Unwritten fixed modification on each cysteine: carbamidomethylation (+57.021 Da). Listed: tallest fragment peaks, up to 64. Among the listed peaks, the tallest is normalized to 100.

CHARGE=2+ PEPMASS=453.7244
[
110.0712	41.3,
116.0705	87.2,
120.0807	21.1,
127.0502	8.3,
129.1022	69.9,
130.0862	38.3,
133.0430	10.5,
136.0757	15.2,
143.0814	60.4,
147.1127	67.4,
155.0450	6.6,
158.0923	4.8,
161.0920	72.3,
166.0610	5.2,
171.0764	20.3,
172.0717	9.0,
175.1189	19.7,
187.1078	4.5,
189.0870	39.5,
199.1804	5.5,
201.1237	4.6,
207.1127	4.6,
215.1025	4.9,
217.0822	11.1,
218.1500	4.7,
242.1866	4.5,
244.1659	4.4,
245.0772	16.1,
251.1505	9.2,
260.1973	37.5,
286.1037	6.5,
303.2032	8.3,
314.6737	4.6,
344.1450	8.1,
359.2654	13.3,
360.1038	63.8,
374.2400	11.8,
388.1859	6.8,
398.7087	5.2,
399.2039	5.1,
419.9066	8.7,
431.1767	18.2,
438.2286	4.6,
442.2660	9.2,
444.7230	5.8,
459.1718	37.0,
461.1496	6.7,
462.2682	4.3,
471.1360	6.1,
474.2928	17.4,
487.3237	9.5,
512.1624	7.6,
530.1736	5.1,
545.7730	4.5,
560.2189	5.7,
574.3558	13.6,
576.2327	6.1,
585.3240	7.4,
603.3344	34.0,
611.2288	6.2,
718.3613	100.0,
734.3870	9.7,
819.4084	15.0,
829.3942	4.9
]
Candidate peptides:
1. STDEDVIK (99%)
Calculated mass: 905.4342 Da
Mass error: +0.1 ppm
Explained intensity: 59%
Bonds covered: 7 of 7
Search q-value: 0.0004
Observed mass: 905.434 Da
What each peak is:
  129.1022 y1-18
  130.0862 y1-17
  147.1127 y1
  161.0920 a2
  171.0764 b2-18
  187.1078 internal DV-28
  189.0870 b2
  215.1025 internal DV
  217.0822 internal TD
  242.1866 y2-18
  245.0772 internal DE
  260.1973 y2
  286.1037 b3-18
  344.1450 internal EDV
  359.2654 y3
  360.1038 internal DED
  444.7230 parent-18^2
  459.1718 internal DEDV
  461.1496 internal TDED
  474.2928 y4
  530.1736 b5-18
  585.3240 y5-18
  603.3344 y5
  718.3613 y6
  819.4084 y7

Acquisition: The proteins underwent trypsin digestion. Instrument and fragmentation method: Orbitrap Exploris 480, HCD.